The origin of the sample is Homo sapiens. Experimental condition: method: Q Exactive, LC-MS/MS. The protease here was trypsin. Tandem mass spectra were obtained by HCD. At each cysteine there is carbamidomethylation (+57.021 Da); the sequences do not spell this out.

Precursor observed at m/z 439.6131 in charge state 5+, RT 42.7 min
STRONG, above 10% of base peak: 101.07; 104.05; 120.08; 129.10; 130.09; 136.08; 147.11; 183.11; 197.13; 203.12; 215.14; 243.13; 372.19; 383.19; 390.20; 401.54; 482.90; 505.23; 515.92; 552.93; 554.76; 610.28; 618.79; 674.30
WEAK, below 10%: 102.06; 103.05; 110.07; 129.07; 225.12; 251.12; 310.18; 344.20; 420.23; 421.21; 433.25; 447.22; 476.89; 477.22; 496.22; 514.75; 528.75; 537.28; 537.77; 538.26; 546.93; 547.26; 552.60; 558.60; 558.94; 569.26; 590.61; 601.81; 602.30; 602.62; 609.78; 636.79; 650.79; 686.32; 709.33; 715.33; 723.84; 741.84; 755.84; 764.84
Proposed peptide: EIFMQVEDERRHADQYK
Certainty: very strong
PTMs: none
Theoretical neutral mass: 2193.0273 Da
Precursor error: +0.8 ppm
Backbone bonds with an ion: 9 of 16
Source protein: Myosin-10 (MYH10, P35580)
Residues: 1853-1869
Taxon: Homo sapiens
Observed mass: 2193.029 Da
Residues whose order the peaks leave open: E1-I2, E7-D8, R10-Q15
Peak assignments: 147.11 y1+; 310.18 y2+; 537.28 y8++; 601.81 y9++; 401.54 y9+++; 723.84 y11++; 482.90 y11+++; 515.92 y12+++; 558.60 y13+++; 243.13 b2+; 390.20 b3+; 129.10 y1-H2O+; 130.09 y1-NH3+; 420.23 y3-H2O+; 421.21 y3-NH3+; 715.33 y11-NH3++; 225.12 b2-H2O+; 372.19 b3-H2O+; 102.06 a1+; 215.14 a2+; 101.07 imm Q; 104.05 imm M; 110.07 imm H; 120.08 imm F; 136.08 imm Y; 558.94 y13+++ M+1